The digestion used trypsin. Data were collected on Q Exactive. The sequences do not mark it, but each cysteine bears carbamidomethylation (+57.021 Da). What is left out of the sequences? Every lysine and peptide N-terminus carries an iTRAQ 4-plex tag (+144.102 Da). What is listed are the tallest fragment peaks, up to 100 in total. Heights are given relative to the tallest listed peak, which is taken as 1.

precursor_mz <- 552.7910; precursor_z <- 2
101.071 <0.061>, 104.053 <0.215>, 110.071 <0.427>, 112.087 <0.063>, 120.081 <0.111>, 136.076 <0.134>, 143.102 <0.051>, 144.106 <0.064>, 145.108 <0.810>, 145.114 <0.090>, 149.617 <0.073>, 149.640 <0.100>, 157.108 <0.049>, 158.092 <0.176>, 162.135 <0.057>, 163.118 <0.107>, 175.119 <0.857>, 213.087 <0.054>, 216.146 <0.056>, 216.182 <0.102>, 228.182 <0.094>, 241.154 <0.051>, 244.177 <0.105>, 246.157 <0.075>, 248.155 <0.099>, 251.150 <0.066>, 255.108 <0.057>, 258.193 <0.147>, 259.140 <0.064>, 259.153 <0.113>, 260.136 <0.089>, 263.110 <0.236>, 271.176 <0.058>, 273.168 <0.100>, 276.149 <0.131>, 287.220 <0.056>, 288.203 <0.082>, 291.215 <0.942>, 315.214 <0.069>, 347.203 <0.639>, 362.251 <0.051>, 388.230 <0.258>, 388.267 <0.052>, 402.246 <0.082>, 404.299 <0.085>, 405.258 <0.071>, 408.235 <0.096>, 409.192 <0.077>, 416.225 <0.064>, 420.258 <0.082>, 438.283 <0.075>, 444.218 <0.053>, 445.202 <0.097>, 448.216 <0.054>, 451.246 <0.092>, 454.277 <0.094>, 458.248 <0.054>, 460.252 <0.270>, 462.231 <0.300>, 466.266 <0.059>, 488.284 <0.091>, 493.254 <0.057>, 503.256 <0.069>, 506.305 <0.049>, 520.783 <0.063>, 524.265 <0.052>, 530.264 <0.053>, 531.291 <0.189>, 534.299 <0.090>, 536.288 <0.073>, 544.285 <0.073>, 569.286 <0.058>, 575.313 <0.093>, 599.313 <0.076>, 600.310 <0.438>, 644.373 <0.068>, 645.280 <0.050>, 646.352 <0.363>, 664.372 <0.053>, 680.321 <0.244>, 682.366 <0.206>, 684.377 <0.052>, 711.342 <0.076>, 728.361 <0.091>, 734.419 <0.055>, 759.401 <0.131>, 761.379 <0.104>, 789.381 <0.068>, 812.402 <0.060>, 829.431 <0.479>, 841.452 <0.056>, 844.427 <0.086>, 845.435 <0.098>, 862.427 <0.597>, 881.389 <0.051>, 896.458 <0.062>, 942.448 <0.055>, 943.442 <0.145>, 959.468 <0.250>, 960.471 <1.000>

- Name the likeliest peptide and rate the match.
  MFEQHLR
Estimated confidence: confident
Alternative assignments: none

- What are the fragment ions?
  175.119: y1
288.203: y2
682.366: y5
829.431: y6
276.149: b1
680.321: b4
409.192: b5++
157.108: y1-H2O
158.092: y1-NH3
271.176: y2-NH3
408.235: y3-NH3
536.288: y4-NH3
812.402: y6-NH3
248.155: a1
524.265: a3
544.285: parent-NH3++
101.071: imm. Q
104.053: imm. M
110.071: imm. H
112.087: imm. R-NH3
120.081: imm. F
145.108: tag ion